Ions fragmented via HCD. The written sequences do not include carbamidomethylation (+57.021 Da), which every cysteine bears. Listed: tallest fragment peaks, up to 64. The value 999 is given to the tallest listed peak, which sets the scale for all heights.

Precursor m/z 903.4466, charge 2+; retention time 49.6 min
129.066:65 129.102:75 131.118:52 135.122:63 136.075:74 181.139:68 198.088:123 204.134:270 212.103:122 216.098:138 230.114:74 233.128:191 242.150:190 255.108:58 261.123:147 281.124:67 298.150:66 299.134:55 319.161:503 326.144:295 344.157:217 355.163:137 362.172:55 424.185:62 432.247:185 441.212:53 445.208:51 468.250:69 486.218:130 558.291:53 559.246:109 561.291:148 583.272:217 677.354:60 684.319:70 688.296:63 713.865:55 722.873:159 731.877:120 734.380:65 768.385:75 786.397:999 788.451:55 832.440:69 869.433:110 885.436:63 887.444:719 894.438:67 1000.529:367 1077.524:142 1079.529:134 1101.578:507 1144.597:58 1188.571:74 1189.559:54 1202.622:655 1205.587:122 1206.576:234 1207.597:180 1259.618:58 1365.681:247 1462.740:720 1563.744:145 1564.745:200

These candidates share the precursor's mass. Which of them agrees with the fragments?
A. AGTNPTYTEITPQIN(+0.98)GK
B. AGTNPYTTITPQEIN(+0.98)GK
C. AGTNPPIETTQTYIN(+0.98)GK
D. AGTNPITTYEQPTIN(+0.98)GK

AGTNPYTTITPQEIN(+0.98)GK, candidate B. The b and y ions that match come to 12 for A, 16 for B, 10 for C and 11 for D.

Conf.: high
What each peak is: 129.066 (b2+); 129.102 (y1-H2O+); 136.075 (immonium Y); 198.088 (int(TN-H2O)); 204.134 (y2+); 212.103 (b3-H2O+); 216.098 (int(TN)); 230.114 (b3+); 233.128 (int(PY-CO)); 261.123 (int(PY)); 319.161 (y3+); 326.144 (b4-H2O+); 344.157 (b4+); 355.163 (int(PQE)); 362.172 (int(PYT)); 424.185 (b5-NH3+); 432.247 (y4+); 441.212 (b5+); 486.218 (int(QEIN(+0.98))); 561.291 (y5+); 583.272 (int(PQEIN(+0.98))); 677.354 (int(PYTTIT)); 688.296 (b7-NH3+); 722.873 (y13-H2O++); 731.877 (y13++); 768.385 (y7-H2O+); 786.397 (y7+); 869.433 (y8-H2O+); 887.444 (y8+); 894.438 (precursor-H2O++); 1000.529 (y9+); 1101.578 (y10+); 1202.622 (y11+); 1365.681 (y12+); 1462.740 (y13+)